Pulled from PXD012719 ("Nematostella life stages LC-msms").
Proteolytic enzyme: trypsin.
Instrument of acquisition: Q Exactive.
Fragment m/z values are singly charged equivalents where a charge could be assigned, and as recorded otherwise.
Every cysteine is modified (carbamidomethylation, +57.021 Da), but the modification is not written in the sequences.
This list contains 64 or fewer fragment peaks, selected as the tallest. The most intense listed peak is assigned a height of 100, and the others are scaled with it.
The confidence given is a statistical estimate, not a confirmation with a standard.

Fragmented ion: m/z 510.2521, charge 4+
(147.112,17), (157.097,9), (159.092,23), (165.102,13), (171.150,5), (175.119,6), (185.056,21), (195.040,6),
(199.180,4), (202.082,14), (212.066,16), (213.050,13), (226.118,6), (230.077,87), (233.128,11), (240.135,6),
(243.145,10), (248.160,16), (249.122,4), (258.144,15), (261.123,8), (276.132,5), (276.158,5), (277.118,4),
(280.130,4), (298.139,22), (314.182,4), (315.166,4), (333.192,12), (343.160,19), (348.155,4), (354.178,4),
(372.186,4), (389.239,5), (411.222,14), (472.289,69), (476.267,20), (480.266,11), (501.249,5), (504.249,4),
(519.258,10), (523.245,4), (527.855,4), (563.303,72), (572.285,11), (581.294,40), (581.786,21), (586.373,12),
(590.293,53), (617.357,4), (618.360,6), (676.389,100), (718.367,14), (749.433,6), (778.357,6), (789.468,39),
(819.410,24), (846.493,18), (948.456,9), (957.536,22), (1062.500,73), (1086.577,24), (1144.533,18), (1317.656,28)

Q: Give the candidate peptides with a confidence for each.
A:
1) NKEFAMGVVNETHTFWK, probability 0.99

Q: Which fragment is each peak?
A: {"y1": 147.112, "immonium W": 159.092, "b2-17": 226.118, "b2": 243.145, "y2": 333.192, "int(VNE)": 343.160, "int(EFA)": 348.155, "b3-18": 354.178, "b3": 372.186, "y3": 480.266, "b4-18": 501.249, "b4": 519.258, "y8-17^2": 523.245, "y4-18": 563.303, "b5-18": 572.285, "y9^2": 581.294, "b5": 590.293, "y5": 718.367, "b7": 778.357, "y6": 819.410, "y7": 948.456, "y8": 1062.500, "y9-17": 1144.533, "y11": 1317.656}